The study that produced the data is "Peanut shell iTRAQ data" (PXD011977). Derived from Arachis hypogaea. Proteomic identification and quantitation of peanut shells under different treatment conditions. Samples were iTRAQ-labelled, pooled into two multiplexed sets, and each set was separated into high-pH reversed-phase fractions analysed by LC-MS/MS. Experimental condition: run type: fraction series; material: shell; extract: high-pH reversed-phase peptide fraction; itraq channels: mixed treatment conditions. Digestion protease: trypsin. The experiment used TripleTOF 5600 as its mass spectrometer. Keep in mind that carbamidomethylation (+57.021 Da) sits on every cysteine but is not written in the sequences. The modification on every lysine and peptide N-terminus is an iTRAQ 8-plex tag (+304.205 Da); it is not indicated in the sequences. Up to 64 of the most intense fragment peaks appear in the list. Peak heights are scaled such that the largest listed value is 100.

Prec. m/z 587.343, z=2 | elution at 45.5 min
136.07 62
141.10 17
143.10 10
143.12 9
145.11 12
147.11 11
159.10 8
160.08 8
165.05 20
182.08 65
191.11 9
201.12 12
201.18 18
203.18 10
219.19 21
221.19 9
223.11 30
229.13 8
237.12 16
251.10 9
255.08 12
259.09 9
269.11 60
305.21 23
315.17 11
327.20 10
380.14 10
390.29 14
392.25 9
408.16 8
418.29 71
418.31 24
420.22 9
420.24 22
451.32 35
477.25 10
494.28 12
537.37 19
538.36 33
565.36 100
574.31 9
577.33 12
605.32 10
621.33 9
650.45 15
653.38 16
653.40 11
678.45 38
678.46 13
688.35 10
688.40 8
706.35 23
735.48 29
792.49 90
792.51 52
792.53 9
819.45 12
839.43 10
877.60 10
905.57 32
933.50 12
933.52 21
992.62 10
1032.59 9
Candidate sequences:
1. LFIGGLSY [possible]
2. LFIGGISY [possible]
Leucine and isoleucine cannot be told apart here.
Fragment assignments (top candidate): imm(Y) at 136.07 | y1+ at 182.08 | y2-H2O+ at 251.10 | y2+ at 269.11 | cleaved tag at 305.21 | b1+ at 418.29 | a2+ at 537.37 | b2+ at 565.36 | a3+ at 650.45 | b3+ at 678.45 | b4+ at 735.48 | b5+ at 792.49 | b6+ at 905.57 | b7+ at 992.62